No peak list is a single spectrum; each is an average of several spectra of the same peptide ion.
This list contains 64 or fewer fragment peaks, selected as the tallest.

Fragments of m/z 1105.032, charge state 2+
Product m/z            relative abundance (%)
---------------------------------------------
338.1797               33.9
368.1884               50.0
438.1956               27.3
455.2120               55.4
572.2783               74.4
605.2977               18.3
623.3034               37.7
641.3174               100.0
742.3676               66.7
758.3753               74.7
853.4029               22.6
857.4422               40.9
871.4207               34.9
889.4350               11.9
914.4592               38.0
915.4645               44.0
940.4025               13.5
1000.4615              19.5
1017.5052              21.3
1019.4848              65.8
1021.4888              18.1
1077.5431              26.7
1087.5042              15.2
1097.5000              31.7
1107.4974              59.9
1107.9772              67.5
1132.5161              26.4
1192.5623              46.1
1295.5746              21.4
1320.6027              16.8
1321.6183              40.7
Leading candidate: GNPVSSVTFQDYGVSVAYYR
Probability correct: 99%
Modified residues: none | Formula: C100H145N25O32 | Share of listed intensity explained: 76%
Assigned peaks: 641.3174 = b7; 758.3753 = y6; 572.2783 = y4; 742.3676 = b8; 1019.4848 = y18 2+; 455.2120 = b5; 368.1884 = b4; 1192.5623 = y10; 915.4645 = y8 isotope; 857.4422 = y7; 914.4592 = y8; 623.3034 = b7-H2O; 871.4207 = b9-H2O; 338.1797 = y2; 438.1956 = b5-NH3; 1077.5431 = y9; 1132.5161 = b11; 1295.5746 = b12; 1017.5052 = b10; 1000.4615 = b10-NH3; 1320.6027 = y11; 889.4350 = b9

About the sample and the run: The specimen is from Zea mays. Precursor fragmentation: CID.